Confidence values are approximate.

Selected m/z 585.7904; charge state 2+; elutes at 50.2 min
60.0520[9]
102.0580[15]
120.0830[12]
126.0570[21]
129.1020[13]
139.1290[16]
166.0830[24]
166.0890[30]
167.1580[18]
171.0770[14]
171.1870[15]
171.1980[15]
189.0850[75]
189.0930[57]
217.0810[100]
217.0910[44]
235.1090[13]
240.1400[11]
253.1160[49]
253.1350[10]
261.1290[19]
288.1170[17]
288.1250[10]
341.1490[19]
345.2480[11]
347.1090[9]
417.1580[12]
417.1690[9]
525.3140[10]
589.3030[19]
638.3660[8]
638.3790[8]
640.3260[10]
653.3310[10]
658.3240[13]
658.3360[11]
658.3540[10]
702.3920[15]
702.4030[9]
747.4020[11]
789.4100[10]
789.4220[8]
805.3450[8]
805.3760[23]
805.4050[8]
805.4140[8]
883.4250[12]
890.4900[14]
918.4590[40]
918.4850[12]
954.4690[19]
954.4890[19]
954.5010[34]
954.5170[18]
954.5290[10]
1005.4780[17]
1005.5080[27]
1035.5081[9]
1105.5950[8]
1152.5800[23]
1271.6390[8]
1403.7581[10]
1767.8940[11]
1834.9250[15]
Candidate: SEAEKIM(+15.99)LSF [0.99]
Mods: oxidation on M7 | Chemical formula: C51H83N11O18S | Theoretical neutral mass: 1169.5638 Da | Intensity explained: 39% | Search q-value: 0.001 | Protein: Protein O-GlcNAcase (OGA, O60502) | Measured neutral mass: 1169.566 Da
Peaks accounted for: 166.0890: y1 | 253.1160: y2 | 954.5010: y8 | 217.0810: b2 | 288.1170: b3 | 417.1580: b4 | 658.3360: b6 | 805.3760: b7 | 918.4590: b8 | 1005.4780: b9 | 235.1090: y2-H2O | 890.4900: y8-CH4SO | 640.3260: b6-H2O | 189.0850: a2 | 120.0830: F immonium

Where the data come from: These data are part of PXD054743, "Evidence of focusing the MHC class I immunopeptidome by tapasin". Organism: Homo sapiens. The study asks whether the peptide-editing chaperone tapasin focuses the MHC class I peptide repertoire toward high-affinity ligands. MHC class I peptides were eluted from 721.220 cells engineered to express tapasin and one of three closely related allomorphs: HLA-B*44:02 (tapasin dependent), HLA-B*44:05 (tapasin independent) or HLA-B*44:05 W147A (tapasin dependent). The peptides of each line were fractionated into pools and analysed by mass spectrometry. Peptides analyzed as is, no protease digest. MS/MS acquired on TripleTOF 5600.